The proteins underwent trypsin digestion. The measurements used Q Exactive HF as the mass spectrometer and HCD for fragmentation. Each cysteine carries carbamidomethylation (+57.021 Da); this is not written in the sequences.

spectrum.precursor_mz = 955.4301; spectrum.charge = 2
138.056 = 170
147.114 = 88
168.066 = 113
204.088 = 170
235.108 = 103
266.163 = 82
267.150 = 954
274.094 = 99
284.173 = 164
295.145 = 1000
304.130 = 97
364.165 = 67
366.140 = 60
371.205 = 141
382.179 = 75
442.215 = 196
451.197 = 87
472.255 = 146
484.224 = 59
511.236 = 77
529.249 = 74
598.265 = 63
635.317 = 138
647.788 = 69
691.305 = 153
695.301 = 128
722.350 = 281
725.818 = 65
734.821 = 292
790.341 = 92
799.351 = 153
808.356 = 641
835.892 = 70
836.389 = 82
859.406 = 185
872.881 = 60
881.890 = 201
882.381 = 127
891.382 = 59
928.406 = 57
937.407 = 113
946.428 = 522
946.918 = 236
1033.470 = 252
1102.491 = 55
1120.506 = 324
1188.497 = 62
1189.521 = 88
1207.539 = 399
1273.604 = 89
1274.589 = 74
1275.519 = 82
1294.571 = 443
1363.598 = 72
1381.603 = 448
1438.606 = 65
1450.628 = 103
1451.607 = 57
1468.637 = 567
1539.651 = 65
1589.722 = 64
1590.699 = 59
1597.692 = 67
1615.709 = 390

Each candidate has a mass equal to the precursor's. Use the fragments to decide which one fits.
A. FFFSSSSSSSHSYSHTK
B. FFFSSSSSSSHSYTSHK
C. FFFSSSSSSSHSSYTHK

Select B (FFFSSSSSSSHSYTSHK).

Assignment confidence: 0.99
Fragment assignments: {"147.114": "y1", "235.108": "int FS", "266.163": "y2-H2O", "267.150": "a2", "284.173": "y2", "295.145": "b2", "364.165": "int FFS-H2O", "371.205": "y3", "382.179": "int FFS", "442.215": "b3", "472.255": "y4", "511.236": "b4-H2O", "529.249": "b4", "598.265": "b5-H2O", "635.317": "y5", "647.788": "y12 2+", "691.305": "y13 2+", "722.350": "y6", "725.818": "y14-H2O 2+", "734.821": "y14 2+", "790.341": "b7", "799.351": "y15-H2O 2+", "808.356": "y15 2+", "859.406": "y7", "872.881": "y16-H2O 2+", "881.890": "y16 2+", "882.381": "b16 2+", "946.918": "precursor-NH3 2+", "1033.470": "y9", "1102.491": "y10-H2O", "1120.506": "y10", "1188.497": "b11", "1189.521": "y11-H2O", "1207.539": "y11", "1275.519": "b12", "1294.571": "y12", "1363.598": "y13-H2O", "1381.603": "y13", "1438.606": "b13", "1450.628": "y14-H2O", "1451.607": "y14-NH3", "1468.637": "y14", "1539.651": "b14", "1597.692": "y15-H2O", "1615.709": "y15"}